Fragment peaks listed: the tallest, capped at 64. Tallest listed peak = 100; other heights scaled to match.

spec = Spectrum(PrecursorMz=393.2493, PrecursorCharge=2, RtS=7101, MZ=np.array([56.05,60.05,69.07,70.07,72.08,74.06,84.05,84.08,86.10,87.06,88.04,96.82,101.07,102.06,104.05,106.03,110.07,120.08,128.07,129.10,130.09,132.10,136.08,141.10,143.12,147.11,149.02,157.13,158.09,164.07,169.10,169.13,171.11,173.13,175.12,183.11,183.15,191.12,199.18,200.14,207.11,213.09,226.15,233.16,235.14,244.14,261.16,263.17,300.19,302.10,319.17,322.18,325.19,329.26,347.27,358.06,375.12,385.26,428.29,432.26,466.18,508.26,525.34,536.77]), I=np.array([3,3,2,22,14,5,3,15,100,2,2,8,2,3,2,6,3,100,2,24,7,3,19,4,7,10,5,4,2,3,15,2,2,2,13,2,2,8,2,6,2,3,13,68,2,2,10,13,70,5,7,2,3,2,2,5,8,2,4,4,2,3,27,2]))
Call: LFPKPAI (confidence 75%)
Precursor neutral mass: 784.484 Da
Labelled peaks:
70.07,P immonium
84.08,K-NH3 immonium
86.10,L/I immonium
120.08,F immonium
132.10,y1
141.10,PA-CO internal
169.10,PA internal
226.15,PK internal
233.16,a2
235.14,b4-NH3(2+)
261.16,b2
263.17,y5(2+)
300.19,y3
428.29,y4
525.34,y5

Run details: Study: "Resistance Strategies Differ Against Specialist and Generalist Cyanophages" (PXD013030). The sample: organism: Synechococcus; treatment: uninfected. The proteins had been digested by trypsin. How were the spectra acquired? On Q Exactive, using HCD.